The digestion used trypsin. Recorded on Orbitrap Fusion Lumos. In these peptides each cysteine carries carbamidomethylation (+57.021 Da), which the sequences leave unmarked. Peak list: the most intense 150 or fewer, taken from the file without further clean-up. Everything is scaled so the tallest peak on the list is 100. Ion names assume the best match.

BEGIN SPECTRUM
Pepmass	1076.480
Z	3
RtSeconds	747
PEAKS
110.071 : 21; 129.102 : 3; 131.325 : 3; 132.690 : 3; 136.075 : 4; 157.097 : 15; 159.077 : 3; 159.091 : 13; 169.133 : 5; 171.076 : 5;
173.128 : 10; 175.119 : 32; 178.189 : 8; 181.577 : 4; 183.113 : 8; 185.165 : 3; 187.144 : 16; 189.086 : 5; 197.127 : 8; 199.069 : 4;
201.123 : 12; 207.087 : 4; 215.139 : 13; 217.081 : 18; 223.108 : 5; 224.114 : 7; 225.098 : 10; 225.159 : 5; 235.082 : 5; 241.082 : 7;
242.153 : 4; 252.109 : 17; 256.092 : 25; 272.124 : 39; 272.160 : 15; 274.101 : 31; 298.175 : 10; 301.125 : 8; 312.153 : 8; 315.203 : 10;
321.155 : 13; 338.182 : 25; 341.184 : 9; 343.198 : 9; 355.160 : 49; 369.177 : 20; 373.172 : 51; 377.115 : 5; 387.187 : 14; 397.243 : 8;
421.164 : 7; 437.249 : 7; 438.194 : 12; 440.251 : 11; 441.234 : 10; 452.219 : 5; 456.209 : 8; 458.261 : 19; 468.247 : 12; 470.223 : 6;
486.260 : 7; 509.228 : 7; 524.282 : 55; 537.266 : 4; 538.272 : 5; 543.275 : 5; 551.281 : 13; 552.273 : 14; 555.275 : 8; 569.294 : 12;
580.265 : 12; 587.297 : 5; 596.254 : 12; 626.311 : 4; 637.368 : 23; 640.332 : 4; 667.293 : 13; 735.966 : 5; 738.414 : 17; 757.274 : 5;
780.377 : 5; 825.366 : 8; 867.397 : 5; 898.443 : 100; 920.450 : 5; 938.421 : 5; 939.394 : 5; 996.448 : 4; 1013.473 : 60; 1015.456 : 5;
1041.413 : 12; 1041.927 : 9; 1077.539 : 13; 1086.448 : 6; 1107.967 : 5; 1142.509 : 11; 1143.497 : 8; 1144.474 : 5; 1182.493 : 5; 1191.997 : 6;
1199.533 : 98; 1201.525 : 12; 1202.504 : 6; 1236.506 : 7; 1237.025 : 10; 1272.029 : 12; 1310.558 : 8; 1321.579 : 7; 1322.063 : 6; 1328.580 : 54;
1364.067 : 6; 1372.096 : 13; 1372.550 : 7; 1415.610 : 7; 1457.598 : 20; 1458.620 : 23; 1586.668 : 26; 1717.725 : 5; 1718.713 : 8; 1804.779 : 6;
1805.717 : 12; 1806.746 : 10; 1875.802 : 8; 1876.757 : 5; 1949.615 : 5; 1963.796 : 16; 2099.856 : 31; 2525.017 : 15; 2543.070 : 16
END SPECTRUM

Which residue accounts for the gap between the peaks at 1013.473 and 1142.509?
The interval measures 129.036 and matches glutamate (E), residue mass 129.043.

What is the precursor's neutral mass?
The value is 3226.418 Da, the product of (m/z − 1.00728) and 3.

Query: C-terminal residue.
The residue is arginine (R).

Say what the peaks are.
175.119 -> y1 +R; 338.182 -> y2 +Y; 437.249 -> y3 +V; 524.282 -> y4 +S; 637.368 -> y5 +L; 738.414 -> y6 +T; 898.443 -> y7 +C; 1013.473 -> y8 +D; 1142.509 -> y9 +E; 1199.533 -> y10 +G; 1328.580 -> y11 +E; 1586.668 -> y13 +EE; 2099.856 -> y18; 157.097 -> b2 +VG; 272.124 -> b3 +D; 373.172 -> b4 +T; 486.260 -> b5 +I; 587.297 -> b6 +T; 321.155 -> y2-NH3; 996.448 -> y8-NH3; 1310.558 -> y11-H2O; 1191.997 -> y20-NH3^2; 2525.017 -> y22-NH3; 355.160 -> b4-H2O; 468.247 -> b5-H2O; 569.294 -> b6-H2O; 1236.506 -> b23-H2O^2; 129.102 -> a2; 458.261 -> a5; 159.077 -> internal SA; 173.128 -> internal TV-CO; 183.113 -> internal TV-H2O; 187.144 -> internal TI-CO; 189.086 -> internal DT-CO; 197.127 -> internal TI-H2O; 199.069 -> internal DT-H2O; 201.123 -> internal TV; 207.087 -> internal HS-H2O; 215.139 -> internal TI; 217.081 -> internal DT; 224.114 -> internal NH-CO; 225.098 -> internal HS; 252.109 -> internal NH; 256.092 -> internal GDT-H2O; 272.160 -> internal TVA; 274.101 -> internal GDT; 343.198 -> internal TVAA; 377.115 -> internal DCT; 387.187 -> internal GDTI; 509.228 -> internal AWNH; 110.071 -> immonium H; 136.075 -> immonium Y; 159.091 -> immonium W

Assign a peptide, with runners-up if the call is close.
1) VGDTITVAAWNHSASMEEEGEDCTLSVYR [very strong, 99%]